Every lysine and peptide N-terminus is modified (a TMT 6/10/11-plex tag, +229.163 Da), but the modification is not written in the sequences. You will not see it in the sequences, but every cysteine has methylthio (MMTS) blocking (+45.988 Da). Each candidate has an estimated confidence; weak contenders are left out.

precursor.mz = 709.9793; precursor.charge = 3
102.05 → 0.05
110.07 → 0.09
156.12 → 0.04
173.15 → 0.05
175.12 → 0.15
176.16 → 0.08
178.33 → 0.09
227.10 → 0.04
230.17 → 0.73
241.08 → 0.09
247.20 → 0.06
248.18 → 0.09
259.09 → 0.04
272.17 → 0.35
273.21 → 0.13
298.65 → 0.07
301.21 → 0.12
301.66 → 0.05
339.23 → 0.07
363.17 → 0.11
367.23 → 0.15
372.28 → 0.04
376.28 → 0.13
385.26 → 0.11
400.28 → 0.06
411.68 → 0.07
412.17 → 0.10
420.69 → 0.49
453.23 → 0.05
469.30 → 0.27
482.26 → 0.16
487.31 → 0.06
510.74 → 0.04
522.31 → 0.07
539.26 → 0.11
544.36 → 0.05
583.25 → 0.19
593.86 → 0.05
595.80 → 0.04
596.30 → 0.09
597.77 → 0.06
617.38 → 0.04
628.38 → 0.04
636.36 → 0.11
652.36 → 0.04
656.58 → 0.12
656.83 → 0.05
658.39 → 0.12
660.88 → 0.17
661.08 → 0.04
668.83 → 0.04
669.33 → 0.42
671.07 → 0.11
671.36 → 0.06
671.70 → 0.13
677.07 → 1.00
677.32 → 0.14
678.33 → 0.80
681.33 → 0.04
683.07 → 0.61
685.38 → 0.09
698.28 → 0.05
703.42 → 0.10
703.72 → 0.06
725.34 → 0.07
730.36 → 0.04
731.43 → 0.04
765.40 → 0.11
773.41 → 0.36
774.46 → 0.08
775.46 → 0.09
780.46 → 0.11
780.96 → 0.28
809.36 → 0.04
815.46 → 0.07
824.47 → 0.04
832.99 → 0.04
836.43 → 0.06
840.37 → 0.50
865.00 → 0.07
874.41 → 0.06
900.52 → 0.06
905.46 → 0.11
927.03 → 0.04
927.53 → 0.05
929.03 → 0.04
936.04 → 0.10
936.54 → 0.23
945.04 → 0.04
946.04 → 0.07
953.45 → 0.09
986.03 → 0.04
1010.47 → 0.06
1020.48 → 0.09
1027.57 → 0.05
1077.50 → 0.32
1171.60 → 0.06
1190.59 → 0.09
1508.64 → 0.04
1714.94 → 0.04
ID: HDNEDLGDS[Phospho]AENHLPR
Est. probability: 0.99
Mods: phosphorylation on S9 | Matched intensity: 38% | Bonds covered: 14 of 15 | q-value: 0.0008 | Protein match: Histidine-rich calcium-binding protein (Hrc, Q9WVE4) | Neutral mass: 2126.916 Da | Specificity: one end was not made by the enzyme | Order not fixed by the main ion series: D8-S9
Identified fragments:
175.12  y1
272.17  y2
385.26  y3
522.31  y4
636.36  y5
765.40  y6
836.43  y7
367.23  b1
482.26  b2
596.30  b3
298.65  b3++
725.34  b4
363.17  b4++
840.37  b5
420.69  b5++
953.45  b6
1010.47  b7
905.46  y8-H3PO4
453.23  y8-H3PO4++
1020.48  y9-H3PO4
510.74  y9-H3PO4++
1077.50  y10-H3PO4
539.26  y10-H3PO4++
1190.59  y11-H3PO4
595.80  y11-H3PO4++
411.68  b5-H2O++
412.17  b5-NH3++
597.77  b9-H3PO4++
1508.64  b12-H3PO4
339.23  a1
677.32  parent-H3PO4+++
102.05  immonium E
110.07  immonium H
230.17  whole tag

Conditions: Origin (species): Mus musculus. Sample details: strain: C57BL/6J; material: quadriceps muscle; extract: TiO2 phosphopeptide enrichment (acetyl-lysine flow-through); sex: female; mixed groups: young, aged, aged + Corylin, pooled reference. Protease for the digest: trypsin. The instrument was Orbitrap Fusion Lumos.